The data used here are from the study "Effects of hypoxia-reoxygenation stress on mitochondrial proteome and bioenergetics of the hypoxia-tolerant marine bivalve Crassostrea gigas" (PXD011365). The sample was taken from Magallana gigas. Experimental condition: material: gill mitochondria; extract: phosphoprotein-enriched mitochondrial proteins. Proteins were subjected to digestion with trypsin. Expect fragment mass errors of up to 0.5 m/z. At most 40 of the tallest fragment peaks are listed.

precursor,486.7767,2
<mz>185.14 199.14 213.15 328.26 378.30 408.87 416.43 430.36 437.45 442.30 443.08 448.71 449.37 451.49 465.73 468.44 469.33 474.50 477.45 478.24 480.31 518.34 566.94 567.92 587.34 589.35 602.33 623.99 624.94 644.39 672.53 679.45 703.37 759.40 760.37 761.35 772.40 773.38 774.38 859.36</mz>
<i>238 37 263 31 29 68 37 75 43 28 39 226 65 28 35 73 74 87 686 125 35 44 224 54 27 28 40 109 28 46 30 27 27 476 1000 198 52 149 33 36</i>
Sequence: IVGNDSLVR
Certainty: 99%
Other contenders: none in contention
Modified residues: none
Chemical formula: C41H73N13O14
Mass error: -1.2 ppm
Share of listed intensity explained: 53%
Bond coverage: 5 of 8
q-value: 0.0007
Protein: Delta(3,5)-Delta(2,4)-dienoyl-CoA isomerase, mitochondrial (A0A8W8HWJ5)
Position in protein: 206-214
Measured neutral mass: 971.539 Da
Order not fixed by the main ion series: S6-R9
Assignments: y4 474.50; y5 +D 589.35; y6 +N 703.37; y7 +G 760.37; y8 +V 859.36; y8(2+) 430.36; b2 +IV 213.15; a2 185.14; prec-18(2+) 477.45; y7+i 761.35